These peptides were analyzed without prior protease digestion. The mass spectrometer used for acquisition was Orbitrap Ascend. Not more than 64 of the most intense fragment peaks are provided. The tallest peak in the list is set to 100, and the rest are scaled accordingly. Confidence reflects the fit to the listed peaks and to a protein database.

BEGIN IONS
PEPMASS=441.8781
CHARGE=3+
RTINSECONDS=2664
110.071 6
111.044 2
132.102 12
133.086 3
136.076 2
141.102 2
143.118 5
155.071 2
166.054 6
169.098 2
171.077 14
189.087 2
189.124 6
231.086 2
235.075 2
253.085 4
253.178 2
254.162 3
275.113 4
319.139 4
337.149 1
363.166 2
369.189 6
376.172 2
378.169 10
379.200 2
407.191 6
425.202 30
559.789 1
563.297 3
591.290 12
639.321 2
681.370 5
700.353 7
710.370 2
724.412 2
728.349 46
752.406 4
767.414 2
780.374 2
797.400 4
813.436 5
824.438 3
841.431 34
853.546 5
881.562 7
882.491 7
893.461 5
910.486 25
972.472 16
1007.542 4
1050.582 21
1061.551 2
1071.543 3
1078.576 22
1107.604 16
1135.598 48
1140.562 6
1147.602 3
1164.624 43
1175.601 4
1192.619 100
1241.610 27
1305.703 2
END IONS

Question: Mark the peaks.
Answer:
m/z 110.071: immonium H
m/z 136.076: immonium Y
m/z 166.054: y1
m/z 189.087: y2-CH4SO
m/z 235.075: y2-H2O
m/z 253.085: y2
m/z 254.162: b2
m/z 563.297: a5
m/z 591.290: b5
m/z 700.353: a6
m/z 728.349: b6
m/z 813.436: a7
m/z 841.431: b7
m/z 972.472: b8
m/z 1071.543: b9
m/z 1140.562: b10-H2O

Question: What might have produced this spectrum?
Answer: RPSSYHIMVSM[Oxidation]
How sure: 99%

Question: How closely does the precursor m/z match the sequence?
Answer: The calculated m/z is 441.8777, so the error is +1.0 ppm.

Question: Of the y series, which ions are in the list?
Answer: y1 and y2.